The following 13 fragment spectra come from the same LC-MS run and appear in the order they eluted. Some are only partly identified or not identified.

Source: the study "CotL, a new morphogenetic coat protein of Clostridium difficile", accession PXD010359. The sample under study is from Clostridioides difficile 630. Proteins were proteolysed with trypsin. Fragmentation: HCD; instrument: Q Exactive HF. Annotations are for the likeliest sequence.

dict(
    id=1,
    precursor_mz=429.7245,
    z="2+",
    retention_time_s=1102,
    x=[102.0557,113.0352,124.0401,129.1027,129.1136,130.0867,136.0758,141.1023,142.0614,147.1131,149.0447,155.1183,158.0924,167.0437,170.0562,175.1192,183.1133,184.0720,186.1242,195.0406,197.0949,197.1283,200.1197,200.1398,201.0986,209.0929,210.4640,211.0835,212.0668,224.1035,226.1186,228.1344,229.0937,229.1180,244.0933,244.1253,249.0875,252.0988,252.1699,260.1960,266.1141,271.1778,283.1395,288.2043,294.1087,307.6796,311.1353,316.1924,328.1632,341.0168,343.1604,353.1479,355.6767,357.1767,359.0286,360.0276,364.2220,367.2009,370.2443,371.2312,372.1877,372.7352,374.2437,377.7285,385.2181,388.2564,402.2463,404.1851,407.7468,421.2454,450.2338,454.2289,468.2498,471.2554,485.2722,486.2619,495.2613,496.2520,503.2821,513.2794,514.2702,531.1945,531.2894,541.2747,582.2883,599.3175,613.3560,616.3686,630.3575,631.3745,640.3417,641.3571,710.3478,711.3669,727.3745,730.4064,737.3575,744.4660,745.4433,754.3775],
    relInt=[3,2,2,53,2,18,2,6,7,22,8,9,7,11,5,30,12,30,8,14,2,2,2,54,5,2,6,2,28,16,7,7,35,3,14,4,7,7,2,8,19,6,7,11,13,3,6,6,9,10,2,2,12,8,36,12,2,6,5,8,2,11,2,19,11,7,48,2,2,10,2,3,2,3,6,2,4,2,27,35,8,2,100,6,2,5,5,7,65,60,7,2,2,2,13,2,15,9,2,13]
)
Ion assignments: {"Imm-E": 102.0557, "Imm-R": 129.1136, "y(1)-17": 158.0924, "y(1)": 175.1192, "a(2)": 201.0986, "b(2)-18": 211.0835, "b(2)-17": 212.0668, "b(2)": 229.0937, "y(2)-17": 271.1778, "y(2)": 288.2043, "b(3)-17": 311.1353, "b(3)": 328.1632, "int NVE": 343.1604, "int ENI": 357.1767, "y(3)-17": 385.2181, "y(3)": 402.2463, "y(4)-18": 513.2794, "y(4)": 531.2894, "y(5)": 630.3575, "y(6)-17": 727.3745}
Proposed peptide: NNVENIR (probable, 90%)
Protein match: CoA enzyme activase (CD630_17690, Q186X9)
Looks chimeric with: NLKDQLK [z=2] - y(1) 147.1131, b(2) 228.1344, y(2) 260.1960, y(3) 388.2564, b(4) 471.2554, y(4) 503.2821, b(5) 599.3175, y(5) 631.3745, y(6) 744.4660

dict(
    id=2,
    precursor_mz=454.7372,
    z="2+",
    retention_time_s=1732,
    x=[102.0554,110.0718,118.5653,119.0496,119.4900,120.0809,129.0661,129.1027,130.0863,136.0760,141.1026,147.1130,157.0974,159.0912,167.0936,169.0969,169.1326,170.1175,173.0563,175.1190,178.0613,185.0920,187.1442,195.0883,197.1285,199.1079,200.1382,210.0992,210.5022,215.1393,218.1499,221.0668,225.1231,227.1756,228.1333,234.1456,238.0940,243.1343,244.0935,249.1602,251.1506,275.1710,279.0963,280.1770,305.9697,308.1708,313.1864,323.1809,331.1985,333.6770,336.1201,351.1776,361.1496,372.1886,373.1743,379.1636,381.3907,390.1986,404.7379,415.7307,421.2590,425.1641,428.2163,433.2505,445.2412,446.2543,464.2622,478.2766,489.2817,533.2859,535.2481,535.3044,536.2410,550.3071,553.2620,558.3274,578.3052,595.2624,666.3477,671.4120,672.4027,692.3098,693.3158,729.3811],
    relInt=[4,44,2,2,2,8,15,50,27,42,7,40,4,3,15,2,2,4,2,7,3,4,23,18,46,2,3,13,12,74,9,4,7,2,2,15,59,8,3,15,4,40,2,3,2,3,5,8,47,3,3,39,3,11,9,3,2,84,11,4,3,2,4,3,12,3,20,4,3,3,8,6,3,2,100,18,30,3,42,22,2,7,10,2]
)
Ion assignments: {"a(1)": 102.0554, "int GA": 129.0661, "y(1)-18": 129.1027, "y(1)-17": 130.0863, "Imm-Y": 136.0760, "y(1)": 147.1130, "int DG": 173.0563, "y(2)-18": 200.1382, "a(2)": 215.1393, "y(2)": 218.1499, "b(2)-18": 225.1231, "int II": 227.1756, "b(2)": 243.1343, "int DGA": 244.0935, "y(3)": 275.1710, "int YD": 279.0963, "y(6)^2": 333.6770, "int YDG": 336.1201, "y(4)-18": 372.1886, "y(4)-17": 373.1743, "y(4)": 390.1986, "y(5)-18": 535.2481, "y(5)-17": 536.2410, "y(5)": 553.2620, "y(6)": 666.3477}
Proposed peptide: EIIYDGAK (probable, 90%)
Protein match: Aminotransferase (CD630_28280, Q183R4)

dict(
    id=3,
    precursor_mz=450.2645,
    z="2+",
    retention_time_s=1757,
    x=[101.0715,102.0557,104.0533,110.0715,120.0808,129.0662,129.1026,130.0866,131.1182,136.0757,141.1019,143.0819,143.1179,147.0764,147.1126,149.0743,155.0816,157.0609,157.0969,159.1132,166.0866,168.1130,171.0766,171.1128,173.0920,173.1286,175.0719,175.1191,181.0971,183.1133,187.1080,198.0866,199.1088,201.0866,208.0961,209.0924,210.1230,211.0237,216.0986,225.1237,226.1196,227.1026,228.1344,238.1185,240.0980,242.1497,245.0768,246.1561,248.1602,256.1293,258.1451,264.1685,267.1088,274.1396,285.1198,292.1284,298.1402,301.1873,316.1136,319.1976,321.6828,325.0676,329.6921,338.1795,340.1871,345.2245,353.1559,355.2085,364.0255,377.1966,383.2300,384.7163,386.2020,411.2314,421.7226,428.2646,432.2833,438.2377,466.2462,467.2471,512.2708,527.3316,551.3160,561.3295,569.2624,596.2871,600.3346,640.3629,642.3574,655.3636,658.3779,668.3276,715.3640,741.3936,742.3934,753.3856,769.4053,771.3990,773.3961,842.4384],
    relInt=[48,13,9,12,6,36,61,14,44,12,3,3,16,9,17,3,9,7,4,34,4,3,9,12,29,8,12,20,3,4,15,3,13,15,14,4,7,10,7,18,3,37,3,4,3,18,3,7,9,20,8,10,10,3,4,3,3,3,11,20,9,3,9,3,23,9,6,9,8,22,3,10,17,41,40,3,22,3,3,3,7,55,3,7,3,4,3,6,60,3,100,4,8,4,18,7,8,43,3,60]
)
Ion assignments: {"Imm-Q": 101.0715, "Imm-E": 102.0557, "y(1)-18": 129.1026, "y(1)-17": 130.0866, "y(1)": 147.1126, "b(2)-17": 225.1237, "b(2)": 242.1497, "y(2)": 248.1602, "y(3)-18": 301.1873, "y(3)": 319.1976, "y(6)^2": 329.6921, "y(7)-18^2": 384.7163, "y(4)": 432.2833, "y(5)": 561.3295, "y(6)-18": 640.3629, "y(6)": 658.3779, "y(7)-17": 769.4053}
Proposed peptide: IQPEIATK (probable, 95%)
Protein match: Transcriptional regulator, MarR family (effR, Q187W6)

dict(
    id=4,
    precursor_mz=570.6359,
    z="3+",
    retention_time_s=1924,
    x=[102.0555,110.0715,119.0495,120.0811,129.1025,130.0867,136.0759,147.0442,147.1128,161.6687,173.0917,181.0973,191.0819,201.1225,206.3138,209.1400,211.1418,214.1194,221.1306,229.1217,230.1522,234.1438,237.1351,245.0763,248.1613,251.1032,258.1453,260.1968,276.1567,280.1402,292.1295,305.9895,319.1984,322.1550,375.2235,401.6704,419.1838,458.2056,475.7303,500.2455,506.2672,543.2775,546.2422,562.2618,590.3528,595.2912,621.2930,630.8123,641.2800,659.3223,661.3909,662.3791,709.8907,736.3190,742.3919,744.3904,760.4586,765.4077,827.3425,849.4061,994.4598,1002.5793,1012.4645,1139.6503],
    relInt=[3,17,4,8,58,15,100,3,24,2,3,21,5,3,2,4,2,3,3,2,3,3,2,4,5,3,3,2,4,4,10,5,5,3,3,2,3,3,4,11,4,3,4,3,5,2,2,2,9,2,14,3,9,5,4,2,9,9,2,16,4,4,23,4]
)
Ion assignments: {"Imm-E": 102.0555, "Imm-H": 110.0715, "y(1)-18": 129.1025, "y(1)-17": 130.0867, "Imm-Y": 136.0759, "y(1)": 147.1128, "int AT": 173.0917, "y(2)-18": 230.1522, "y(2)": 248.1613, "int VAS": 258.1453, "int AAH": 280.1402, "b(2)": 292.1295, "y(3)": 319.1984, "b(7)^2": 419.1838, "b(8)^2": 475.7303, "y(6)": 590.3528, "b(11)-18^2": 595.2912, "b(12)-18^2": 630.8123, "y(7)": 661.3909, "y(14)^2": 709.8907, "y(8)": 760.4586, "y(15)-17^2": 765.4077, "y(10)": 1002.5793, "y(11)": 1139.6503}
Proposed peptide: YQAAHHELVASAIATK (secure, 99%)
Protein match: 6-phospho-beta-glucosidase, bglA5 (bglA5, Q184W2)
Looks chimeric with: KYIDDMVEK [z=2] - y(2) 276.1567, y(3) 375.2235, y(4) 506.2672, y(5) 621.2930, y(6) 736.3190, y(7) 849.4061, b(8) 994.4598, y(8) 1012.4645

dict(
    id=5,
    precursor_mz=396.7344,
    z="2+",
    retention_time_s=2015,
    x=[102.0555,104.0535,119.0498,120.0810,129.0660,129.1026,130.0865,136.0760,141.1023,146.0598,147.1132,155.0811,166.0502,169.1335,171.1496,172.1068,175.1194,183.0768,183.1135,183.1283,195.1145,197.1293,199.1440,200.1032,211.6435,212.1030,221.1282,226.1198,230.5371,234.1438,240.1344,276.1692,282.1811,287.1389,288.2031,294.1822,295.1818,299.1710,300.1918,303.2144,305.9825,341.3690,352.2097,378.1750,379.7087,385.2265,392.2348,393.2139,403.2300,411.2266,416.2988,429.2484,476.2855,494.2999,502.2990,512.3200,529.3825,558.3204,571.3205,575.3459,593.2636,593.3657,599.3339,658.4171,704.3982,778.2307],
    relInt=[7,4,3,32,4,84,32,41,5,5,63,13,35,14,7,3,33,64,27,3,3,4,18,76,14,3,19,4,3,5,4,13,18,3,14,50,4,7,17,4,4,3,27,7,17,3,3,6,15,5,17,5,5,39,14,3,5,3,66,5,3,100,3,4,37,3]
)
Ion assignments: {"Imm-F": 120.0810, "y(1)-18": 129.1026, "y(1)-17": 130.0865, "y(1)": 147.1132, "int VV-28": 171.1496, "a(2)": 172.1068, "b(2)-17": 183.0768, "int VV": 199.1440, "b(2)": 200.1032, "y(2)-18": 276.1692, "int VVT-18": 282.1811, "y(2)": 294.1822, "b(3)": 299.1710, "int VVT": 300.1918, "y(6)-18^2": 352.2097, "y(4)-18": 476.2855, "y(4)": 494.2999, "y(5)": 593.3657, "y(6)-17": 704.3982}
Proposed peptide: AQVVTFK (outside chance, 25%)

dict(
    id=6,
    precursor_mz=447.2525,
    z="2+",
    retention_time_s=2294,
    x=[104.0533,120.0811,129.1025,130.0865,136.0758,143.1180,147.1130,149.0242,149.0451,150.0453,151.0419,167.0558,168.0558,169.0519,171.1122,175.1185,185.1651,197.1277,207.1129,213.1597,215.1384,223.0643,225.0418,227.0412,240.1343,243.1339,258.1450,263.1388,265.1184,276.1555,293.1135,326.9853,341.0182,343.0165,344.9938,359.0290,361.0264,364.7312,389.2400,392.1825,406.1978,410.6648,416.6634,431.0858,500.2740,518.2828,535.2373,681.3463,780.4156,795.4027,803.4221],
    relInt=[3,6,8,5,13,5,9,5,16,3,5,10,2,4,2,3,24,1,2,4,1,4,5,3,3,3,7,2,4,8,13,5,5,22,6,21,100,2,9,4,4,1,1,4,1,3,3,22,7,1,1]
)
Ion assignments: {"y(1)-18": 129.1025, "y(1)-17": 130.0865, "Imm-Y": 136.0758, "y(1)": 147.1130, "a(2)": 185.1651, "b(2)": 213.1597, "y(2)-18": 258.1450, "y(2)": 276.1555, "y(3)": 389.2400, "int VYE": 392.1825, "int YEI": 406.1978, "y(4)-18": 500.2740, "y(4)": 518.2828, "int YEIE": 535.2373, "y(5)": 681.3463, "y(6)": 780.4156}
Proposed peptide: IVYEIEK (secure, 98%)
Protein match: Uncharacterized protein (CD630_20460, Q188B4)

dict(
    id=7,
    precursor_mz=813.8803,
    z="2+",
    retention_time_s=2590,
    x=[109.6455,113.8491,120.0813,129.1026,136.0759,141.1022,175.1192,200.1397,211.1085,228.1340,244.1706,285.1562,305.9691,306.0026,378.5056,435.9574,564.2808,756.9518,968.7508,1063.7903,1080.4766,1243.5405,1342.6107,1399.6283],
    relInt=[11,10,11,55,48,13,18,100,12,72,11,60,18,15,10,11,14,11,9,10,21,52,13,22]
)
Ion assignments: {"y(1)-18": 129.1026, "Imm-Y": 136.0759, "a(2)": 200.1397, "b(2)-17": 211.1085, "b(2)": 228.1340, "b(3)": 285.1562, "y(4)": 564.2808, "y(8)": 1080.4766, "y(9)": 1243.5405, "y(10)": 1342.6107, "y(11)": 1399.6283}
Proposed peptide: NIGVYNTWDEC[Carbamidomethyl]KK (probable, 90%)
Protein match: Ribonuclease H (CD630_14320, Q18BV0)

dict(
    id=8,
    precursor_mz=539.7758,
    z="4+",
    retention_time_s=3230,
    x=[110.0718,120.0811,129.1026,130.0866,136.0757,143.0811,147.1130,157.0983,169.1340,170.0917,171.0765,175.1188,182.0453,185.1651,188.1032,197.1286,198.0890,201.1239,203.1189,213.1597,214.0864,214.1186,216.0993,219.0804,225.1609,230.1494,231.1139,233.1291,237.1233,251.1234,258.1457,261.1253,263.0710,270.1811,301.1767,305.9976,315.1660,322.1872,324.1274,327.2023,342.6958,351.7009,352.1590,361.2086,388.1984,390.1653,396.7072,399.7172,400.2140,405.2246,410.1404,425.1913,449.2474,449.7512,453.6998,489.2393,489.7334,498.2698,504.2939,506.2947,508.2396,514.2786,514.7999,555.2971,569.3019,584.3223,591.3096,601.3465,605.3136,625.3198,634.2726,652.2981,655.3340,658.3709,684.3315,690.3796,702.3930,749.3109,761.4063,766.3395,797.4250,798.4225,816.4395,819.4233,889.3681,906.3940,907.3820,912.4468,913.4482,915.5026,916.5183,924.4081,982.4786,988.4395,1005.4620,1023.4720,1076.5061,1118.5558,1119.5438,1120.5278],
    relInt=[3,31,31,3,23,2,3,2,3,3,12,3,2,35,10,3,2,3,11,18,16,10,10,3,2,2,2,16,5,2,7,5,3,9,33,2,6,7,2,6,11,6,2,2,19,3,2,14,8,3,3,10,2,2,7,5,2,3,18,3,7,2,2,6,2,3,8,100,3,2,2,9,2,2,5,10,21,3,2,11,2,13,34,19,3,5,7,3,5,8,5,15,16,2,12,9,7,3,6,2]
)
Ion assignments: none made
Proposed peptide: not identified

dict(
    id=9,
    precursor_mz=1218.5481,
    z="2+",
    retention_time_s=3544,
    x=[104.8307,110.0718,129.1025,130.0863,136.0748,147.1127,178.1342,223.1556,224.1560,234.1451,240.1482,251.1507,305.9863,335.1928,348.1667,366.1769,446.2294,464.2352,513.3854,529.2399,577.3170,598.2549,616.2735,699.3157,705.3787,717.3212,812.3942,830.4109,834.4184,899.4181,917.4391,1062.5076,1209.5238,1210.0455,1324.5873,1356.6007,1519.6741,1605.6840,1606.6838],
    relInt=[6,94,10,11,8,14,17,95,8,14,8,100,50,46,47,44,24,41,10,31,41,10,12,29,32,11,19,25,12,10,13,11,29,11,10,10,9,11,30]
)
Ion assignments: none made
Proposed peptide: not identified
Several fragments fit a peptide of similar m/z: HLDYSTLSYEDNYEQIETSK [z=2] - y(1) 147.1127, y(2) 234.1451, b(2) 251.1507, y(3) 335.1928, b(3) 366.1769, y(4) 464.2352, b(4) 529.2399, y(5) 577.3170, b(5) 616.2735, y(6) 705.3787, b(6) 717.3212, y(7) 834.4184, b(8) 917.4391, y(13) 1605.6840

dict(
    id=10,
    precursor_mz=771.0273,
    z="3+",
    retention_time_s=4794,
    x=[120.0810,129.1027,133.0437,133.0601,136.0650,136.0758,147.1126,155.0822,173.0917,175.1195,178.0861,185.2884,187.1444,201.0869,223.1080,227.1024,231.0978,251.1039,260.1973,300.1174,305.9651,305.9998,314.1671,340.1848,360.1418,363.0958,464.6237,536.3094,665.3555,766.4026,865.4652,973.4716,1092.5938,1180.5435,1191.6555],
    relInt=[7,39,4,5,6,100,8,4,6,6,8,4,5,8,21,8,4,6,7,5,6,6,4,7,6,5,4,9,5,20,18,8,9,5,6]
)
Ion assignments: {"Imm-F": 120.0810, "y(1)-18": 129.1027, "Imm-C(cam)": 133.0437, "Imm-Y": 136.0758, "y(1)": 147.1126, "a(2)": 223.1080, "int TE": 231.0978, "b(2)": 251.1039, "y(2)": 260.1973, "int TEE": 360.1418, "int SDC[Carbamidomethyl]": 363.0958, "y(4)": 536.3094, "y(5)": 665.3555, "y(6)": 766.4026, "y(7)": 865.4652, "y(16)^2": 973.4716, "y(9)": 1092.5938, "y(10)": 1191.6555}
Proposed peptide: YSDC[Carbamidomethyl]MDYGKVNLVTEEFIK (secure, 99%)
Protein match: ATP/GTP-binding protein (CD630_32980, Q180E2)

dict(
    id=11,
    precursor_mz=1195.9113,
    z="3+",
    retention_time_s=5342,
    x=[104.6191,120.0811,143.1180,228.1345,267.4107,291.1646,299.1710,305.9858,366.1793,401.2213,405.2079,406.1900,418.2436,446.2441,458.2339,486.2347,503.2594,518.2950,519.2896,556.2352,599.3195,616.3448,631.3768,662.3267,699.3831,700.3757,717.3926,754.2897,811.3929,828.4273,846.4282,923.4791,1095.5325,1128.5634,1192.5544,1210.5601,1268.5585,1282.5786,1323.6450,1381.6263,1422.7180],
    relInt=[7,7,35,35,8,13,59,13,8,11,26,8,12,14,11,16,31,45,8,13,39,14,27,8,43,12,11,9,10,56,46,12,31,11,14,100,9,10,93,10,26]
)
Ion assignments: none made
Proposed peptide: unidentified

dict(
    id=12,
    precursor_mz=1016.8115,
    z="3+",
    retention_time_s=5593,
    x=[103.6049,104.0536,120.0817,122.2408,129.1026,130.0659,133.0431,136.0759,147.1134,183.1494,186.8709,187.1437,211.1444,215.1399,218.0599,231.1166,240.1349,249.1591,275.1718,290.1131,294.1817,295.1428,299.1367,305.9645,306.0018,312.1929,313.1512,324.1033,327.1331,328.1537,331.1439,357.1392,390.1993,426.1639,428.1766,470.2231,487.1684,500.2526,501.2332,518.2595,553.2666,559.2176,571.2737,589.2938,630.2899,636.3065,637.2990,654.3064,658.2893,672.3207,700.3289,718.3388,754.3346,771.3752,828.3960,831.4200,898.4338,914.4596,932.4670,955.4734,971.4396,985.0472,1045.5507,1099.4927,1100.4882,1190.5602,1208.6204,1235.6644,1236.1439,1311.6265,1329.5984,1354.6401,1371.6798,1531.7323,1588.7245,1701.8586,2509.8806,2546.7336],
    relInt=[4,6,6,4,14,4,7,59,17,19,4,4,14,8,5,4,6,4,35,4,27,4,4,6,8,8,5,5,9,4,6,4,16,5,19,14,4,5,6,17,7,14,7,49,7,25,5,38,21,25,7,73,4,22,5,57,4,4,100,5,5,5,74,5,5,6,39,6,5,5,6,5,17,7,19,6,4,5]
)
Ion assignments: none made
Proposed peptide: unassigned

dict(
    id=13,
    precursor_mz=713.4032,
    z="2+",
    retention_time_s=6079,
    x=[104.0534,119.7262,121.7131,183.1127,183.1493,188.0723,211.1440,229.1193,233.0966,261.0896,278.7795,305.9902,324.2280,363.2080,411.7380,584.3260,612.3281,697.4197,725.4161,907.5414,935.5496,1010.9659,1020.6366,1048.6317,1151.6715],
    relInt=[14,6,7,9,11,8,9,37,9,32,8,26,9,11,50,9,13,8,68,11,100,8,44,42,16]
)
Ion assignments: {"Imm-M": 104.0534, "int LP-28": 183.1493, "int LP": 211.1440, "y(2)-18": 229.1193, "int ME-28": 233.0966, "int ME": 261.0896, "int ILP": 324.2280, "b(6)^2": 363.2080, "b(7)^2": 411.7380, "b(5)": 612.3281, "a(6)": 697.4197, "b(6)": 725.4161, "b(8)": 935.5496, "a(9)": 1020.6366, "b(9)": 1048.6317}
Proposed peptide: RNPMILPIIMEV (favoured, 80%)